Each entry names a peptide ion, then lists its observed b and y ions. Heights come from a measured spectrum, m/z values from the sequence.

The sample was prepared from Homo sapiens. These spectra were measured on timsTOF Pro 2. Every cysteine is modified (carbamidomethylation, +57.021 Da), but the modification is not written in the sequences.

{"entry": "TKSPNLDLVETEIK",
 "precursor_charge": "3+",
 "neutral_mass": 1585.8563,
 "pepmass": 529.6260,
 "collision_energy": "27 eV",
 "Mz": [321.184, 359.703, 389.239, 473.758, 484.774, 490.287, 528.278, 530.300, 549.295, 619.330, 635.848, 641.362, 679.364, 718.398, 756.389, 831.482, 869.473, 946.509, 968.541],
 "i": [590, 765, 1000, 614, 697, 633, 478, 398, 805, 964, 211, 371, 183, 462, 470, 546, 733, 609, 474],
 "annotation": ["b6 2+", "y6 2+", "y3", "y8 2+", "b9 2+", "y4", "b5", "y9 2+", "b10 2+", "y5", "y11 2+", "b6", "y12 2+", "y6", "b7", "y7", "b8", "y8", "b9"]}

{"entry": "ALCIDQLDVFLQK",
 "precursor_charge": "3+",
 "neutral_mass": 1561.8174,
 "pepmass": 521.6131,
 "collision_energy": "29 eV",
 "Mz": [275.171, 345.159, 388.255, 458.243, 535.324, 573.270, 634.392, 701.329, 749.419, 862.503, 929.440, 990.562, 1105.589],
 "i": [466, 774, 569, 593, 1000, 397, 574, 476, 510, 343, 368, 500, 436],
 "annotation": ["y2", "b3", "y3", "b4", "y4", "b5", "y5", "b6", "y6", "y7", "b8", "y8", "y9"]}

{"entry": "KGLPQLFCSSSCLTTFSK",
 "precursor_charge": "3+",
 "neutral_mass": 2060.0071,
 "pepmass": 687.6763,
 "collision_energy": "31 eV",
 "Mz": [381.213, 482.261, 524.319, 559.263, 583.309, 637.403, 696.393, 712.813, 739.860, 784.472, 856.423, 943.455, 944.502, 1030.487, 1031.534, 1117.519, 1118.566, 1277.550],
 "i": [984, 938, 729, 1000, 630, 510, 312, 354, 885, 537, 406, 557, 562, 271, 427, 625, 177, 677],
 "annotation": ["y3", "y4", "b5", "y10 2+", "y5", "b6", "y6", "y12 2+", "b13 2+", "b7", "y7", "y8", "b8", "y9", "b9", "y10", "b10", "y11"]}

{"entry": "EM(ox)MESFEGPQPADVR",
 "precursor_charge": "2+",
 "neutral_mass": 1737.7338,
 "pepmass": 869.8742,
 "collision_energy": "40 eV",
 "Mz": [274.187, 389.214, 408.126, 537.168, 557.304, 624.200, 685.363, 771.269, 782.416, 839.437, 900.311, 957.333, 968.480, 1115.548, 1202.580, 1350.534, 1462.663],
 "i": [788, 588, 461, 380, 1000, 310, 437, 449, 1000, 278, 482, 580, 600, 404, 637, 318, 249],
 "annotation": ["y2", "y3", "b3", "b4", "y5", "b5", "y6", "b6", "y7", "y8", "b7", "b8", "y9", "y10", "y11", "b12", "y13"]}